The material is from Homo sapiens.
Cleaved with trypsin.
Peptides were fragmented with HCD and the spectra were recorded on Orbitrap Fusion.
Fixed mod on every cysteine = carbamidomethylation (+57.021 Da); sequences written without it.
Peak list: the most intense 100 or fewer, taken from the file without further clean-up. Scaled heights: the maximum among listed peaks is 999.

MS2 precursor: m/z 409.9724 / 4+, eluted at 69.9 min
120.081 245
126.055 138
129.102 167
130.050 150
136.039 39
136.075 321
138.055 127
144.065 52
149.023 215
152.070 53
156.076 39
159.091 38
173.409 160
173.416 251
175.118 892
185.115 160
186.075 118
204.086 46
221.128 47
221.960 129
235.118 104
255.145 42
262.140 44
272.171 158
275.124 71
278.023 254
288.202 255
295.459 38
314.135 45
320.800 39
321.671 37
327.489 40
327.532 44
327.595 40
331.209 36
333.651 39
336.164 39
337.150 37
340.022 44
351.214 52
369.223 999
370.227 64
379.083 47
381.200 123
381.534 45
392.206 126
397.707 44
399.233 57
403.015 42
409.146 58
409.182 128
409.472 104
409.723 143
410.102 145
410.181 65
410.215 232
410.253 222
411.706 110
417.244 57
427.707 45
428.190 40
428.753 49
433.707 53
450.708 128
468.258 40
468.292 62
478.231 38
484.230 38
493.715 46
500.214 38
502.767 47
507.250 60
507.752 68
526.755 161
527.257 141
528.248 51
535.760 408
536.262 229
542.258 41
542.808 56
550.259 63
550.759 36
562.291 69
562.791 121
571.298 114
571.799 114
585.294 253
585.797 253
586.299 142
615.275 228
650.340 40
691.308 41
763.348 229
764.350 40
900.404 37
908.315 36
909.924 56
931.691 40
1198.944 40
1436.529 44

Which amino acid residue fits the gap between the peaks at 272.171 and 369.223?
The residue mass of proline (P) is 97.053, which matches the gap of 97.052.

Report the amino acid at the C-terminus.
Arginine (R)

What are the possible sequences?
HPEVYHHLGVVPPR
Confidence in the match: very high

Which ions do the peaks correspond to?
y3 = 369.223; y1 = 175.118; b9 2+ = 535.760; imm. Y = 136.075; b10 2+ = 585.294; b10 2+ isotope = 585.797; b6 = 763.348; b9 2+ isotope = 536.262; b9-H2O 2+ = 526.755; y3 2+ = 185.115; y2 = 272.171; b10 2+ 2nd isotope = 586.299; b9-H2O 2+ isotope = 527.257; b7 2+ = 450.708; b2 = 235.118; internal HH = 275.124; b8 2+ isotope = 507.752; y3 isotope = 370.227; y4 = 468.292; b8 2+ = 507.250; y3-H2O = 351.214; y2-NH3 = 255.145; y12 3+ = 468.258; b6 isotope = 764.350; a3 = 336.164; b7 = 900.404

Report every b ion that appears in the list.
b2, b6, b7, b8, b9 and b10.

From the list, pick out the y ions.
y1, y2, y3, y4 and y12.

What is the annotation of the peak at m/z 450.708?
The ion b7 2+ accounts for m/z 450.708: the first 7 residues (HPEVYHH), charge 2+.

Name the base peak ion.
For m/z 369.223, the assignment is y3: the last 3 residues (PPR), charge 1+.